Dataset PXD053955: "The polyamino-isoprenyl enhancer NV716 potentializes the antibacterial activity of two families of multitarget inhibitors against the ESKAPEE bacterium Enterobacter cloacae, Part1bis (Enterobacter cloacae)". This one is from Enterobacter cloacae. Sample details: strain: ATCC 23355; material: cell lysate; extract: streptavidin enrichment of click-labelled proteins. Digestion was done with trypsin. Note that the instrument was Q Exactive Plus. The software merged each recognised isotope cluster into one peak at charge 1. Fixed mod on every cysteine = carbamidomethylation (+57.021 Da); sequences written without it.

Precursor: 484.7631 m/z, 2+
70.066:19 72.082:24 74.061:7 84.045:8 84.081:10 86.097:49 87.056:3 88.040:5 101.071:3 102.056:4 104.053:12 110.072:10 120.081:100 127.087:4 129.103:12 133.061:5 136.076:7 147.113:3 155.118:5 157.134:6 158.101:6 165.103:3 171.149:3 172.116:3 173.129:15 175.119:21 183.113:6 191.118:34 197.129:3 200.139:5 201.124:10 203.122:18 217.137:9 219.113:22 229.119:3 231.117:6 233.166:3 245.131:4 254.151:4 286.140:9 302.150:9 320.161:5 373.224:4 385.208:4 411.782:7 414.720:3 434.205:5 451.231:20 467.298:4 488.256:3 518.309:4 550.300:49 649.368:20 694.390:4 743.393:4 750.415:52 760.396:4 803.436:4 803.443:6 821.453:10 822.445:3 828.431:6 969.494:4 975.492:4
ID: FATVVFER (prob. 99%)
PTMs: none
Precursor error: -1.1 ppm
Intensity explained: 59%
Protein's organism: Enterobacter cloacae
Measured neutral mass: 967.512 Da
Order not shown by the fragments: F6-E7
Fragment assignments:
- 72.08: V immonium
- 74.06: T immonium
- 84.05: E-H2O immonium
- 102.06: E immonium
- 120.08: F immonium
- 173.13: int TV-CO
- 175.12: y1
- 183.11: int TV-H2O
- 191.12: a2
- 201.12: int TV
- 219.11: b2
- 302.15: b3-H2O
- 320.16: b3
- 434.21: y3-NH3
- 451.23: y3
- 550.30: y4
- 649.37: y5
- 750.42: y6
- 803.44: y7-H2O
- 821.45: y7